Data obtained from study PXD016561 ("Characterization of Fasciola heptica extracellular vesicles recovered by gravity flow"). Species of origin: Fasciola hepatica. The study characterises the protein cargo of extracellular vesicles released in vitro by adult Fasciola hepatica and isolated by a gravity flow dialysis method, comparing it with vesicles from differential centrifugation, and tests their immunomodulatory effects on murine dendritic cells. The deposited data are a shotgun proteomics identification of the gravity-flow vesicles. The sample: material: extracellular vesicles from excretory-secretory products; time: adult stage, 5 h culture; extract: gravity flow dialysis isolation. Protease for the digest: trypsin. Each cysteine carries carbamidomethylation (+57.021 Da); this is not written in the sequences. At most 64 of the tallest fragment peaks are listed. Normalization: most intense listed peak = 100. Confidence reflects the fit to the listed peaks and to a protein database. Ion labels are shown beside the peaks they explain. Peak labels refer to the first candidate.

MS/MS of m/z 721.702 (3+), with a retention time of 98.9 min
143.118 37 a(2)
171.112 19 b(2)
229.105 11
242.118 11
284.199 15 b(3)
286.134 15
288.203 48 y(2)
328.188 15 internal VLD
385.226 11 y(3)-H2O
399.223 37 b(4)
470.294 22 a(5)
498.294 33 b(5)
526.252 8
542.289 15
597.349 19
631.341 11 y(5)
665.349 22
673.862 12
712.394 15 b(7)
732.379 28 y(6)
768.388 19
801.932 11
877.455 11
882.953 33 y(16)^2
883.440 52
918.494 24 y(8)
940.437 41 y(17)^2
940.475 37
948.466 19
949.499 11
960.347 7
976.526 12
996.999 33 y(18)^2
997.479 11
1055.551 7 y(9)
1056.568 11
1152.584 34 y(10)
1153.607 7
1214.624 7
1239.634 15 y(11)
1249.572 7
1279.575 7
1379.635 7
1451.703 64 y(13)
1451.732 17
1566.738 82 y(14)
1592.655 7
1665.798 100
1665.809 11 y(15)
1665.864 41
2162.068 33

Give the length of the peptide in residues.
Peptide length = 20 residues.

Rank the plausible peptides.
AVLDVVDPDSPHSVTLDDIR
Probability: 99%

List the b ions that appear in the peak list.
b2, b3, b4, b5 and b7.

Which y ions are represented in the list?
y2, y5, y6, y8, y9, y10, y11, y13, y14, y15, y16, y17 and y18.

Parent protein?
T-complex protein 1 subunit delta (D915_007995, A0A4E0RYD8), residues 190 to 209.